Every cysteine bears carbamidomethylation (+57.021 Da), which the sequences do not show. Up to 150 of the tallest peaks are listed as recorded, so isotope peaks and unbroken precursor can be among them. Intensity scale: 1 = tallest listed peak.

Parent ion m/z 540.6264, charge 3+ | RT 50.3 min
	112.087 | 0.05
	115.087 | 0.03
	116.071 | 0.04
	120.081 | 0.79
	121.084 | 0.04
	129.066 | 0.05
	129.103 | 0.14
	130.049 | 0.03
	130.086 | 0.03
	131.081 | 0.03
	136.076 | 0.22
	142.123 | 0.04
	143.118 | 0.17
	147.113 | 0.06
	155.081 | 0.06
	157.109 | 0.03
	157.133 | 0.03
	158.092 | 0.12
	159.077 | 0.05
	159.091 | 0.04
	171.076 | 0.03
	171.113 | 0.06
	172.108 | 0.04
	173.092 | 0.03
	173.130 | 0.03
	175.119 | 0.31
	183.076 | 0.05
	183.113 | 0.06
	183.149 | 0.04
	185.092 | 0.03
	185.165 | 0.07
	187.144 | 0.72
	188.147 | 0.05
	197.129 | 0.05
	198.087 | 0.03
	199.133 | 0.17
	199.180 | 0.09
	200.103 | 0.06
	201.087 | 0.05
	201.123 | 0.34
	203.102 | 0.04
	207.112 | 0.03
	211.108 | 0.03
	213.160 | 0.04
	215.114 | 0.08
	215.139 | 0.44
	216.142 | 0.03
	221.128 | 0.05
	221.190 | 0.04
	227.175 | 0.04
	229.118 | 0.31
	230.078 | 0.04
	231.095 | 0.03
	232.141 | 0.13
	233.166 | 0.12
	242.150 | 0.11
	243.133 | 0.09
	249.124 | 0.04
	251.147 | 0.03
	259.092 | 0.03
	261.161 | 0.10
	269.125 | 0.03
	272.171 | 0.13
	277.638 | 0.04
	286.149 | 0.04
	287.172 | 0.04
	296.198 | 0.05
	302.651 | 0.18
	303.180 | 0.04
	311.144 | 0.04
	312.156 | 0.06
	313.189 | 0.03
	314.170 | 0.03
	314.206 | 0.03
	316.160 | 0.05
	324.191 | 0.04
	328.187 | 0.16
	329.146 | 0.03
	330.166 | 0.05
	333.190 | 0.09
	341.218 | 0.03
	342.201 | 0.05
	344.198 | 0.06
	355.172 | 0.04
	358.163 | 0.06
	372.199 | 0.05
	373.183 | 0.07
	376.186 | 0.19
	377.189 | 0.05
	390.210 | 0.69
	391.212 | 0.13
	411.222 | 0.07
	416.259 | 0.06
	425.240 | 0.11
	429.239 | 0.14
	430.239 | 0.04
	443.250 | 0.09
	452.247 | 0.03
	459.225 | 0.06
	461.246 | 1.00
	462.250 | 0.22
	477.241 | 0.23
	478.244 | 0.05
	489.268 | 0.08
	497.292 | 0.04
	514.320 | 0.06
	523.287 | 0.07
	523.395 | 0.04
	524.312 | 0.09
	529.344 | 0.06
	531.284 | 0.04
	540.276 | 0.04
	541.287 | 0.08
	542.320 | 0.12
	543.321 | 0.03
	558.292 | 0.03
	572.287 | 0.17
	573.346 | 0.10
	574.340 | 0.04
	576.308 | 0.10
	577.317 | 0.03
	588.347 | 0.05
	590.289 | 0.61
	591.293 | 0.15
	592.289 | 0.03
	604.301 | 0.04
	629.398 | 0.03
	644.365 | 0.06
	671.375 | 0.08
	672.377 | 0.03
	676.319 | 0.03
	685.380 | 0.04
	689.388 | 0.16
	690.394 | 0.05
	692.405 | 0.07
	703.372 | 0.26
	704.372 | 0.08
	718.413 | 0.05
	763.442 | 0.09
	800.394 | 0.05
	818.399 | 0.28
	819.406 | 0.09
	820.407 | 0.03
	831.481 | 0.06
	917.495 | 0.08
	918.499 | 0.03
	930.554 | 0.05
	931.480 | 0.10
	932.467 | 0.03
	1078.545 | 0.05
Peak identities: 175.119 is y1 +R, 232.141 is y2 +G, 333.190 is y3 +T, 390.210 is y4 +G, 461.246 is y5 +A, 590.289 is y6 +E, 703.372 is y7 +L, 818.399 is y8 +D, 931.480 is y9 +L, 1078.545 is y10 +F, 215.139 is b2 +TL, 314.206 is b3 +V, 429.239 is b4 +D, 542.320 is b5 +L, 689.388 is b6 +F, 917.495 is b8 +LD, 157.109 is y1-H2O, 158.092 is y1-NH3, 215.114 is y2-NH3, 316.160 is y3-NH3, 372.199 is y4-H2O, 373.183 is y4-NH3, 800.394 is y8-H2O, 197.129 is b2-H2O, 296.198 is b3-H2O, 411.222 is b4-H2O, 524.312 is b5-H2O, 671.375 is b6-H2O, 187.144 is a2, 514.320 is a5, 129.066 is int AG, 131.081 is int GT-CO, 159.077 is int GT, 173.092 is int EA-CO, 183.076 is int EA-H2O, 185.165 is int LV-CO, 201.087 is int EA, 201.123 is int DL-CO, 213.160 is int LV, 229.118 is int DL, 233.166 is int LF-CO, 243.133 is int LE, 261.161 is int LF, 314.170 is int LEA, 328.187 is int LVD, 342.201 is int LDL, 358.163 is int DLE, 376.186 is int DLF, 489.268 is int DLFL, 112.087 is R-NH3 immonium, 120.081 is F immonium, 121.084 is F immonium iso1, 188.147 is a2 iso1, 216.142 is b2 iso1, 377.189 is int DLF iso1, 391.212 is y4 iso1, 430.239 is b4 iso1, 462.250 is y5 iso1, 543.321 is b5 iso1, 591.293 is y6 iso1, 672.377 is b6-H2O iso1, 690.394 is b6 iso1, 704.372 is y7 iso1, 819.406 is y8 iso1, 820.407 is y8 iso2, 918.499 is b8 iso1
Top candidate: TLVDLFLDLEAGTGR, probability 99%
Calculated monoisotopic mass: 1618.8566 Da
Error: +0.5 ppm
Bond coverage: 13 of 14
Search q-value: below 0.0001
Source protein: 26S proteasome non ATPase regulatory subunit (EmuJ_000736900, A0A068Y5K8)

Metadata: This sample is of Echinococcus multilocularis origin. Conditions of this sample: material: metacestode vesicle tissue; method: nanoLC C18, Q Exactive, data-dependent label-free. Peptides were generated by digestion with trypsin. The technique used to fragment the peptides was HCD.